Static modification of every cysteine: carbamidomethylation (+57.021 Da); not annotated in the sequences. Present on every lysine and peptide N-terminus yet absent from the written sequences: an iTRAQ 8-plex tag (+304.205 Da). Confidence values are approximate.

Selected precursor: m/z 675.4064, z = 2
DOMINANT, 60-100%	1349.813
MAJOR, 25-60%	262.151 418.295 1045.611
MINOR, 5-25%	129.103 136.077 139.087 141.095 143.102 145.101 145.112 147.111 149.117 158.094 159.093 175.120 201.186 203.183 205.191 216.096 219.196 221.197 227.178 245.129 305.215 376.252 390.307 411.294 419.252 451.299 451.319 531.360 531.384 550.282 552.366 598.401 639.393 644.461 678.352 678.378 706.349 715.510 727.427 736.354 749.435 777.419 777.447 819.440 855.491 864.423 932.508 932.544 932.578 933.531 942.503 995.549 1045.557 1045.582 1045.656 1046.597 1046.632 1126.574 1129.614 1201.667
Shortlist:
* LLLAIMESR: 0.50
* LLLALMESR: 0.50
Neutral mass: 1348.798 Da
Ion assignments for the first candidate:
158.094 y1-NH3
175.120 y1
245.129 y2-NH3
262.151 y2
305.215 tag ion
390.307 a1
411.294 internal-LLAI
418.295 b1
531.384 b2
644.461 b3
706.349 y6
715.510 b4
819.440 y7
932.508 y8
1349.813 parent

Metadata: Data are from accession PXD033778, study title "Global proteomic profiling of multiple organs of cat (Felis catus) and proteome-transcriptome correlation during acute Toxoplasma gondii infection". The sample under study is from Felis catus. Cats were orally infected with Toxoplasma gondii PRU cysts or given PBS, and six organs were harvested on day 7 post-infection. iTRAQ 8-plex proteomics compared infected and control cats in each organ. Sample conditions: time: 7 days post-infection. Protein cleavage by trypsin. Instrument of acquisition: TripleTOF 5600.